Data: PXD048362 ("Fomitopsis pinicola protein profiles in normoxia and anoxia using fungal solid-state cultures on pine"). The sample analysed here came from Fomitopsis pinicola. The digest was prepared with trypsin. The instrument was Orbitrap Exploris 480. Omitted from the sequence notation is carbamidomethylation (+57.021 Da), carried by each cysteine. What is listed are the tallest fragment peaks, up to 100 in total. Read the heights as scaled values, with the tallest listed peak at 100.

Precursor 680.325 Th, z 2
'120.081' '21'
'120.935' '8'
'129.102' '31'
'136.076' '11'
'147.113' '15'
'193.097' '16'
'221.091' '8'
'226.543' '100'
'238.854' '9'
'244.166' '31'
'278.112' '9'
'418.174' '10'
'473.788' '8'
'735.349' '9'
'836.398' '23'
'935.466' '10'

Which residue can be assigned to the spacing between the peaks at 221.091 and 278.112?
The step is 57.021; glycine (G) has residue mass 57.021 and matches it.

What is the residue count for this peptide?
Residue count: 13.

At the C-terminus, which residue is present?
Lysine [K].

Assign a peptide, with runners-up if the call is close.
GYGFVTDSASVEK, probability 99%

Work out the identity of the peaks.
* 120.081 = imm F
* 129.102 = y1-H2O
* 136.076 = imm Y
* 147.113 = y1
* 193.097 = a2
* 221.091 = b2
* 278.112 = b3
* 735.349 = y7
* 836.398 = y8
* 935.466 = y9

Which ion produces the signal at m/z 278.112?
m/z 278.112: b3, the first 3 residues (GYG), charge 1+.

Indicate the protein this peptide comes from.
Isochorismatase-like domain-containing protein (FOMPIDRAFT_1024571, S8FJM0, Fomitopsis schrenkii), residues 270 to 282.

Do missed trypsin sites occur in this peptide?
No missed sites.

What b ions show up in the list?
b2 and b3.